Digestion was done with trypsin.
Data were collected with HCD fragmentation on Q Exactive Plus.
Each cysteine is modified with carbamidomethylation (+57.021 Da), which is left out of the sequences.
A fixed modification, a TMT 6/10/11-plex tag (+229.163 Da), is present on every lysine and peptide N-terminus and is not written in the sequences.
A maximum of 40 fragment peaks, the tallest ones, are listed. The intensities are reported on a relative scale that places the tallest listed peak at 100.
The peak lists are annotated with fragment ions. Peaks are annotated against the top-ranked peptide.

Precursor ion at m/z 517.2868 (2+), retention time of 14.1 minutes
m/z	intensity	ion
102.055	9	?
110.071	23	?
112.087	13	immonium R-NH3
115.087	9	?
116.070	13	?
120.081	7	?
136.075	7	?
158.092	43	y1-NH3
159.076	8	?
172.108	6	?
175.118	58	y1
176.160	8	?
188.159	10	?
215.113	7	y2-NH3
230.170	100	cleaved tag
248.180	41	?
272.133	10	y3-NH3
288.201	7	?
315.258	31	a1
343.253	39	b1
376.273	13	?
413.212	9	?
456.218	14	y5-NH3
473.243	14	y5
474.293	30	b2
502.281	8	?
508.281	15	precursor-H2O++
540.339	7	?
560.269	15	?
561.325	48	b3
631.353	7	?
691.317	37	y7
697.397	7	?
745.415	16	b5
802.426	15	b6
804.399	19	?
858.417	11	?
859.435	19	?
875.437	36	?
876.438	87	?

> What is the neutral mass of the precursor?
Taking the proton mass 1.00728 off the m/z and then multiplying by 2 gives 1032.559 Da.

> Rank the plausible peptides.
LMSPSGGR
Chance of being right: 99%

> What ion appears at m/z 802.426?
m/z 802.426 is assigned as b6, that is, the first 6 residues (LMSPSG), charge 1+.